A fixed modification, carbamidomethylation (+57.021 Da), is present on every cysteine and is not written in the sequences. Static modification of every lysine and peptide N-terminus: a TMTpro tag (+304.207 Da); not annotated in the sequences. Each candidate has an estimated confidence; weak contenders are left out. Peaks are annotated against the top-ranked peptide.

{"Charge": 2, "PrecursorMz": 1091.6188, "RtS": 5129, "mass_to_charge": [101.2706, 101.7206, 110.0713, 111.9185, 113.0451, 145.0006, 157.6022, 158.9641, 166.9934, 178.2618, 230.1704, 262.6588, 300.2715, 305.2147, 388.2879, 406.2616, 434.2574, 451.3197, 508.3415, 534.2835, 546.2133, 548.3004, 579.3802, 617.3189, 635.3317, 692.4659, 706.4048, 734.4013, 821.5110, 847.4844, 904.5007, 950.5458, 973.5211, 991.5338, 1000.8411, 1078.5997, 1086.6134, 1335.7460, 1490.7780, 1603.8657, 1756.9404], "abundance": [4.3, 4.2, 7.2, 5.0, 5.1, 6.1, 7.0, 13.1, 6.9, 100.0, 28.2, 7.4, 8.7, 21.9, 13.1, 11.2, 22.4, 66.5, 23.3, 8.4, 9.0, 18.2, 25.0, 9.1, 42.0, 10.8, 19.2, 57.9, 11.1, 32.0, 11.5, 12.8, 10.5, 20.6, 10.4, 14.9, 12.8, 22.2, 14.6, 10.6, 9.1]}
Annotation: 305.2147 tag ion, 406.2616 a_1, 434.2574 b_1, 451.3197 y_1, 548.3004 b_2, 579.3802 y_2, 617.3189 b_3-H2O, 635.3317 b_3, 692.4659 y_3, 706.4048 a_4, 734.4013 b_4, 821.5110 y_4, 847.4844 b_5, 904.5007 b_6, 950.5458 y_5, 973.5211 b_7-H2O, 991.5338 b_7, 1078.5997 y_6, 1086.6134 b_8-H2O, 1335.7460 y_9, 1490.7780 b_11, 1603.8657 b_12
Ranking:
  ENSVLGSIQEELQK (99%)
Mods: only the fixed ones
Calculated mass: 2181.2138 Da
Explained intensity: 63%
Bonds covered: 13 of 13
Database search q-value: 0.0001
Observed mass: 2181.223 Da
Order taken from the database: none

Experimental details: Source species: Mus musculus. The enzyme used for digestion was trypsin. Measured on Orbitrap Fusion Lumos (HCD).